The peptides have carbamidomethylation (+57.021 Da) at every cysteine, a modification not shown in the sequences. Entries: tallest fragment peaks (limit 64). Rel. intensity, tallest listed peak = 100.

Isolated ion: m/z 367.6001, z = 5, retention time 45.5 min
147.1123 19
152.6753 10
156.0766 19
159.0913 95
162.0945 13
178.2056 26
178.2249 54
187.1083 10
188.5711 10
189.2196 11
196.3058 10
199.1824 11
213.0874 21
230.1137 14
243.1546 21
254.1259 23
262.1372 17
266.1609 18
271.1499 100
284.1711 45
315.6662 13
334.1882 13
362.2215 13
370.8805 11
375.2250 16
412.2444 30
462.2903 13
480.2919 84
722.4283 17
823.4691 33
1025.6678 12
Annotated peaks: 147.11 y1 +K, 284.17 y2 +H, 480.29 y4 +PV, 722.43 y5 +K[GG], 823.47 y6 +T, 412.24 y6++, 271.15 b2 +RN, 266.16 y2-H2O, 254.13 b2-NH3, 243.15 a2, 213.09 internal-PD, 230.11 internal-TQ, 334.19 internal-PVH, 159.09 Imm-W
Sequence: RNPDTQWITK[GG]PVHK
P(correct): 90%
Runners-up: -
Theoretical neutral mass: 1832.9646 Da; Error: -0.2 ppm; Explained intensity: 67%; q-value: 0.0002; Source protein: Large ribosomal subunit protein eL15 (RPL15, P61313); Protein positions: 144-157; Protein's organism: Homo sapiens

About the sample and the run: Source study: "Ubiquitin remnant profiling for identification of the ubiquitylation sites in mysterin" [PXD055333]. Biological source: Homo sapiens. Conditions of this sample: strain: HEK293T; material: cells; extract: K-ε-GG ubiquitin remnant peptide enrichment. Protein digestion was performed with trypsin. Spectra were acquired by HCD fragmentation; the instrument was Orbitrap Fusion Lumos.